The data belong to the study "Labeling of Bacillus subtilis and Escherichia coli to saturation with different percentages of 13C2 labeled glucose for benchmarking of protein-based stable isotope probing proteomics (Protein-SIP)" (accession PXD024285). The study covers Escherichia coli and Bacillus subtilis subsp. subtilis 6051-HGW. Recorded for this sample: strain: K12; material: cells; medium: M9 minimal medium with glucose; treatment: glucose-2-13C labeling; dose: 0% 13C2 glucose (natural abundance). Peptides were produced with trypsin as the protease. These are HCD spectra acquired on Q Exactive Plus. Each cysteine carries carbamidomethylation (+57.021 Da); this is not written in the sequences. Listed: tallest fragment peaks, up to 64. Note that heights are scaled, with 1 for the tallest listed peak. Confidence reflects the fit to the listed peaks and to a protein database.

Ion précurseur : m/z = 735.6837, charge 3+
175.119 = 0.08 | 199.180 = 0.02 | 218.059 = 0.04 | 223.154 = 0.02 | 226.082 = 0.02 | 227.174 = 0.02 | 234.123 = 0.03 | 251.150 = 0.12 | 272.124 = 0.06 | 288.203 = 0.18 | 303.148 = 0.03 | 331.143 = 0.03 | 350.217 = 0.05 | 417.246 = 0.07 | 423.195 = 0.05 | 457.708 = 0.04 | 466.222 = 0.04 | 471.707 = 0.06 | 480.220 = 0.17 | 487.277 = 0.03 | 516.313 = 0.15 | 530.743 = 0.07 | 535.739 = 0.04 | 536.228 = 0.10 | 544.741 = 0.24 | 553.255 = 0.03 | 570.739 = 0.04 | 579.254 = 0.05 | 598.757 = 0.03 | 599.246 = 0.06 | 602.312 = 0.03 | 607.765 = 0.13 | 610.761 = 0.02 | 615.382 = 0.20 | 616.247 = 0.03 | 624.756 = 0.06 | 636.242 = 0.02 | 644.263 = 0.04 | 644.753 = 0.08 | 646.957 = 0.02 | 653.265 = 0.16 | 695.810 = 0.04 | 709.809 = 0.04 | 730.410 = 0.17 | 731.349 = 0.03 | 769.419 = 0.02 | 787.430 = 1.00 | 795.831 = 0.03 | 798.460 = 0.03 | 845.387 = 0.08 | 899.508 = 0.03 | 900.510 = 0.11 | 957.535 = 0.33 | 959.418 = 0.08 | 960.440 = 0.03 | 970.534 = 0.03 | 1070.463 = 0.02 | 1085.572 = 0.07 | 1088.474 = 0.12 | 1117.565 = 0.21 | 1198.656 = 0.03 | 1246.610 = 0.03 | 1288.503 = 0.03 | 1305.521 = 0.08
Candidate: LHVHDENNECGIGDVVEIR - near certain
Modified residues: only the fixed ones; Elemental formula: C91H145N29O33S; Intensity explained: 81%; Bonds covered: 16 of 18; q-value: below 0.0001; Observed mass: 2204.029 Da; Residues the ladder does not order: L1-H2, D5-E6
Ions assigned: [(175.12, "y1"), (288.20, "y2"), (417.25, "y3"), (516.31, "y4"), (615.38, "y5"), (730.41, "y6"), (787.43, "y7"), (900.51, "y8"), (957.54, "y9"), (1117.57, "y10"), (1246.61, "y11"), (251.15, "b2"), (350.22, "b3"), (487.28, "b4"), (731.35, "b6"), (845.39, "b7"), (423.20, "b7^2"), (480.22, "b8^2"), (1088.47, "b9"), (544.74, "b9^2"), (624.76, "b10^2"), (1305.52, "b11"), (653.27, "b11^2"), (709.81, "b12^2"), (795.83, "b14^2"), (769.42, "y7-18"), (471.71, "b8-17^2"), (1070.46, "b9-18"), (535.74, "b9-18^2"), (536.23, "b9-17^2"), (616.25, "b10-17^2"), (1288.50, "b11-17"), (644.26, "b11-18^2"), (644.75, "b11-17^2"), (223.15, "a2"), (218.06, "internal CG"), (272.12, "internal GDV"), (331.14, "internal CGI")]